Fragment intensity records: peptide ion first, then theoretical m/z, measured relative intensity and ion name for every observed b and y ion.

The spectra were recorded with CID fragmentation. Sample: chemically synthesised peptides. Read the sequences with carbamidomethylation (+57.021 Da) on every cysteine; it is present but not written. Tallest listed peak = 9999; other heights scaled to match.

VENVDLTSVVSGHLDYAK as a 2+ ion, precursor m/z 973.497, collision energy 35
343.1612:674 (b3)
381.2133:740 (y3)
442.2296:660 (b4)
495.2562:121 (y9^2)
496.2402:1103 (y4)
544.7904:111 (y10^2)
557.2566:911 (b5)
588.3064:64 (y11^2)
609.3243:1131 (y5)
638.8303:193 (y12^2)
669.3384:39 (b13^2)
670.3406:1041 (b6)
695.3723:307 (y13^2)
746.3832:895 (y6)
752.8857:1561 (y14^2)
771.3883:1055 (b7)
783.3939:123 (b15^2)
802.4199:890 (y15^2)
803.4046:3088 (y7)
858.4203:930 (b8)
859.4414:4060 (y16^2)
864.9256:156 (b16^2)
890.4366:8056 (y8)
900.4442:590 (b17^2)
923.9627:217 (y17^2)
957.4888:2147 (b9)
989.5051:9999 (y9)
1056.5571:1399 (b10)
1088.5735:3889 (y10)
1143.5892:734 (b11)
1175.6055:5981 (y11)
1200.6107:162 (b12)
1276.6532:6367 (y12)
1337.6696:920 (b13)
1389.7373:3042 (y13)
1450.7537:1068 (b14)
1504.7642:3003 (y14)
1565.7805:1631 (b15)
1603.8326:236 (y15)
1717.8755:117 (y16)
1728.8439:674 (b16)
1799.8810:854 (b17)

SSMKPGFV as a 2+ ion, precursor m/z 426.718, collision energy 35
175.0713:2827 (b2)
265.1547:158 (y2)
266.1334:71 (b5^2)
274.1656:34 (y5^2)
306.1118:348 (b3)
322.1761:68 (y3)
339.6858:858 (y6^2)
368.1783:1450 (b7^2)
383.2018:1361 (y7^2)
419.2289:2644 (y4)
434.2068:319 (b4)
531.2595:119 (b5)
547.3239:3083 (y5)
588.2810:253 (b6)
678.3643:9999 (y6)
735.3494:4606 (b7)
765.3964:338 (y7)

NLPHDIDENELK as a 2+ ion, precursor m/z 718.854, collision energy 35
228.1343:61 (b2)
260.1969:271 (y2)
325.1870:193 (b3)
374.1796:52 (y6^2)
389.2395:92 (y3)
403.1956:19 (b7^2)
462.2459:116 (b4)
488.2351:94 (y8^2)
503.2824:283 (y4)
556.7646:615 (y9^2)
577.2729:353 (b5)
589.2596:218 (b10^2)
605.2910:9999 (y10^2)
632.3250:1072 (y5)
645.8017:370 (b11^2)
661.8329:660 (y11^2)
690.3569:5082 (b6)
747.3519:495 (y6)
805.3839:465 (b7)
860.4360:628 (y7)
934.4265:249 (b8)
975.4630:1190 (y8)
1048.4694:91 (b9)
1112.5219:430 (y9)
1177.5120:482 (b10)
1209.5746:1680 (y10)
1290.5961:367 (b11)
1322.6587:18 (y11)

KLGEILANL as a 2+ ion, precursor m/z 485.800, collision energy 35
242.1863:809 (b2)
246.1448:5205 (y2)
271.1708:51 (b5^2)
299.2078:825 (b3)
317.1819:3852 (y3)
327.7129:179 (b6^2)
363.2314:961 (b7^2)
420.2529:2993 (b8^2)
428.2504:4997 (b4)
430.2660:4602 (y4)
541.3344:6982 (b5)
543.3501:2403 (y5)
654.4185:8686 (b6)
672.3926:183 (y6)
725.4556:9999 (b7)
729.4141:1039 (y7)
839.4985:8598 (b8)
842.4982:113 (y8)

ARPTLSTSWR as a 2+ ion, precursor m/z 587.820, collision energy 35
175.1190:292 (y1)
228.1455:1662 (b2)
270.1686:47 (b5^2)
313.6847:76 (b6^2)
318.6586:42 (y5^2)
325.1983:42 (b3)
361.1983:221 (y2)
375.2007:41 (y6^2)
426.2459:326 (b4)
448.2303:264 (y3)
474.2509:2007 (y8^2)
500.7642:134 (b9^2)
539.3300:372 (b5)
549.2780:382 (y4)
552.3015:430 (y9^2)
626.3621:308 (b6)
636.3100:895 (y5)
727.4097:450 (b7)
749.3940:790 (y6)
814.4418:1169 (b8)
850.4418:364 (y7)
947.4945:9999 (y8)
1000.5211:1429 (b9)
1103.5956:9 (y9)

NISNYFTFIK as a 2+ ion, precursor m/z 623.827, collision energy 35
228.1343:1819 (b2)
260.1969:123 (y2)
315.1663:164 (b3)
328.1943:13 (y5^2)
407.2653:341 (y3)
409.7260:19 (y6^2)
429.2092:89 (b4)
466.7475:16 (y7^2)
508.3130:616 (y4)
510.2635:92 (y8^2)
566.8055:433 (y9^2)
592.2725:483 (b5)
655.3813:889 (y5)
739.3409:233 (b6)
818.4447:577 (y6)
840.3887:146 (b7)
932.4876:992 (y7)
987.4570:76 (b8)
1019.5197:9999 (y8)
1100.5411:367 (b9)
1132.6038:20 (y9)

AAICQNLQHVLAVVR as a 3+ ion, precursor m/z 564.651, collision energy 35
175.1190:37 (y1)
187.1315:8 (y3^2)
256.1656:276 (b3)
274.1874:189 (y2)
373.2558:272 (y3)
397.2558:478 (y7^2)
416.1962:250 (b4)
444.2929:1194 (y4)
461.2851:233 (y8^2)
517.8271:9999 (y9^2)
518.7533:657 (b9^2)
544.2548:358 (b5)
557.3770:793 (y5)
568.2875:67 (b10^2)
574.8486:792 (y10^2)
624.8295:442 (b11^2)
638.8779:1143 (y11^2)
656.4454:159 (y6)
658.2977:205 (b6)
660.3481:160 (b12^2)
709.8823:93 (b13^2)
718.8932:7997 (y12^2)
759.4165:11 (b14^2)
771.3818:165 (b7)
775.4352:3960 (y13^2)
793.5043:196 (y7)
899.4404:81 (b8)
921.5629:49 (y8)
1034.6470:7 (y9)
1036.4993:11 (b9)
1135.5677:19 (b10)
1148.6898:16 (y10)
1276.7484:10 (y11)

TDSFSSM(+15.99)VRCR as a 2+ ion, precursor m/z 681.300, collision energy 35
217.0819:111 (b2)
304.1139:61 (b3)
335.1496:140 (y2)
369.1809:48 (y5^2)
451.1823:69 (b4)
456.2129:143 (y7^2)
491.2507:81 (y3)
514.2293:19 (b9^2)
573.2631:9999 (y9^2)
590.3192:323 (y4)
625.2464:68 (b6)
630.7766:143 (y10^2)
737.3546:9 (y5)
772.2818:113 (b7)
824.3865:16 (y6)
871.3502:22 (b8)
911.4186:84 (y7)
1027.4513:88 (b9)
1145.5190:14 (y9)
1187.4819:128 (b10)
1260.5460:13 (y10)

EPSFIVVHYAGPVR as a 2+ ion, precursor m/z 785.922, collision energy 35
227.1026:93 (b2)
274.1874:33 (y2)
314.1347:277 (b3)
371.2401:781 (y3)
400.2141:238 (y7^2)
428.2616:2790 (y4)
455.2451:94 (b8^2)
461.2031:911 (b4)
499.2825:3112 (y9^2)
499.2987:3112 (y5)
555.8246:335 (y10^2)
572.2953:593 (b10^2)
574.2871:957 (b5)
600.8060:186 (b11^2)
629.3588:498 (y11^2)
662.3621:5683 (y6)
672.8748:3808 (y12^2)
673.3555:3808 (b6)
698.8666:54 (b13^2)
721.4012:6782 (y13^2)
772.4240:1389 (b7)
799.4210:9999 (y7)
898.4894:8236 (y8)
909.4828:1617 (b8)
997.5578:7343 (y9)
1072.5463:1627 (b9)
1110.6418:2578 (y10)
1143.5834:1997 (b10)
1200.6047:514 (b11)
1257.7102:261 (y11)
1344.7423:348 (y12)
1396.7260:363 (b13)
1441.7950:106 (y13)

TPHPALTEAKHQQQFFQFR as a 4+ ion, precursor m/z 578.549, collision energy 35
175.1190:138 (y1)
199.1077:455 (b2)
217.1133:66 (b4^2)
252.6319:61 (b5^2)
299.1608:279 (y4^2)
309.1739:37 (b6^2)
322.1874:382 (y2)
336.1666:405 (b3)
359.6978:173 (b7^2)
372.6950:276 (y5^2)
395.2121:122 (b11^3)
422.5440:52 (y9^3)
424.2191:224 (b8^2)
433.2194:748 (b4)
436.7243:336 (y6^2)
450.2459:1262 (y3)
465.2423:151 (y10^3)
480.5845:396 (b13^3)
488.9214:3515 (y11^3)
500.7536:1356 (y7^2)
504.2565:420 (b5)
523.2707:636 (b14^3)
523.7851:636 (b10^2)
531.9355:604 (y12^3)
564.7829:2986 (y8^2)
565.6181:1463 (y13^3)
572.2935:1339 (b15^3)
592.3146:377 (b11^2)
597.3143:2531 (y4)
603.3128:409 (y14^3)
617.3406:731 (b6)
621.3163:950 (b16^3)
626.9918:968 (y15^3)
633.3123:1010 (y9^2)
656.3439:352 (b12^2)
659.3428:9999 (y16^3)
664.0025:291 (b17^3)
697.3598:1062 (y10^2)
705.0291:8217 (y17^3)
718.3882:294 (b7)
720.3731:486 (b13^2)
732.8784:1424 (y11^2)
737.3800:814 (y18^3)
744.3828:2632 (y5)
784.4024:349 (b14^2)
797.3997:1003 (y12^2)
847.4308:611 (b8)
847.9235:611 (y13^2)
857.9366:127 (b15^2)
872.4413:1016 (y6)
904.4656:286 (y14^2)
918.4680:87 (b9)
931.4708:91 (b16^2)
939.9841:252 (y15^2)
995.5001:32 (b17^2)
1000.4999:83 (y7)
1046.5629:19 (b10)
1105.5663:13 (y18^2)
1265.6174:43 (y9)

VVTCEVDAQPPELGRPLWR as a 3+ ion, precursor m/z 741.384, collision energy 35
237.6448:8 (y3^2)
286.1712:19 (y4^2)
300.1918:290 (b3)
361.1983:77 (y2)
364.2217:59 (y5^2)
449.2745:310 (y7^2)
460.2224:170 (b4)
474.2823:76 (y3)
562.3222:226 (y9^2)
571.3351:453 (y4)
589.2650:642 (b5)
610.8486:9999 (y10^2)
688.3334:680 (b6)
710.3964:3008 (y12^2)
727.4362:173 (y5)
767.9099:4262 (y13^2)
784.4576:116 (y6)
803.3604:470 (b7)
817.4441:3637 (y14^2)
826.4091:129 (b15^2)
874.3975:645 (b8)
881.9654:3839 (y15^2)
897.5417:921 (y7)
931.4775:77 (b17^2)
961.9807:2849 (y16^2)
1002.4561:1507 (b9)
1012.5046:6550 (y17^2)
1024.5171:62 (b18^2)
1026.5844:43 (y8)
1062.0387:267 (y18^2)
1099.5088:43 (b10)
1123.6371:71 (y9)
1220.6898:21 (y10)
1325.6042:31 (b12)
1438.6882:18 (b13)

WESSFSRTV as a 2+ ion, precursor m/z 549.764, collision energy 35
219.1339:709 (y2)
305.1714:42 (y5^2)
316.1292:4736 (b2)
375.2350:1063 (y3)
392.2034:154 (y7^2)
403.1612:1050 (b3)
440.7010:143 (b7^2)
456.7247:147 (y8^2)
462.2671:2186 (y4)
490.1932:847 (b4)
491.2249:2805 (b8^2)
609.3355:3091 (y5)
637.2617:353 (b5)
696.3675:1323 (y6)
724.2937:56 (b6)
783.3995:9999 (y7)
880.3948:389 (b7)
912.4421:721 (y8)
981.4424:164 (b8)